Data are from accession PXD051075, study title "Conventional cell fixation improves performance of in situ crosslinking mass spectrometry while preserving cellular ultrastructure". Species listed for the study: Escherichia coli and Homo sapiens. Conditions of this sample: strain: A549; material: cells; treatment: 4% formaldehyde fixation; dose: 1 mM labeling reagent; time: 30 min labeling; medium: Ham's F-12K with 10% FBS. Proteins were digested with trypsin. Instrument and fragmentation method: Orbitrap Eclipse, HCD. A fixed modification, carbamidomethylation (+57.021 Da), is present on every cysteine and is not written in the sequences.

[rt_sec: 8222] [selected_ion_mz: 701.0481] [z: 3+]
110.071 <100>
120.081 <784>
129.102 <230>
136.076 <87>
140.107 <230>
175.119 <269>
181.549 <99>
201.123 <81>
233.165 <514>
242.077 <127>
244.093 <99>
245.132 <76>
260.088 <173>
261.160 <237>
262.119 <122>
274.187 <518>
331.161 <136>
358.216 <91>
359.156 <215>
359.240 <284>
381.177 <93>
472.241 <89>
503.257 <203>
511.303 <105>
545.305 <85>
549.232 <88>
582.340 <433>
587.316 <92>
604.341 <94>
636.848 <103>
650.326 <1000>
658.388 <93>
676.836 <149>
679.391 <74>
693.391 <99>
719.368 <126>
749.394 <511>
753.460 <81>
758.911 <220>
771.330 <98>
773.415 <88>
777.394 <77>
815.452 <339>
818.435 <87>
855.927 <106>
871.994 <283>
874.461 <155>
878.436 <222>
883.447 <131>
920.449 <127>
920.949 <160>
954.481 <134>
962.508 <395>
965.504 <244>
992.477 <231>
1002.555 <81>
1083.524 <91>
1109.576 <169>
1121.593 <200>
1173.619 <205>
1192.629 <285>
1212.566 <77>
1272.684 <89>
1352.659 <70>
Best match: GSDVIIMLVGNKTDLADK[Propionyl]R
ID confidence: good
Modifications: propionylation on K18
Calculated monoisotopic mass: 2100.1249 Da
Share of listed intensity explained: 27%
Bond coverage: 14 of 18
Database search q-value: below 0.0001
Order not fixed by the main ion series: G1-D3, G10-N11, A16-D17
Identified fragments: 175.119 y1, 359.240 y2, 545.305 y4, 658.388 y5, 773.415 y6, 874.461 y7, 1002.555 y8, 1173.619 y10, 587.316 y10²⁺, 1272.684 y11, 636.848 y11²⁺, 693.391 y12²⁺, 758.911 y13²⁺, 815.452 y14²⁺, 871.994 y15²⁺, 260.088 b3, 359.156 b4, 472.241 b5, 242.077 b3-H2O, 331.161 a4, 358.216 int(IIM)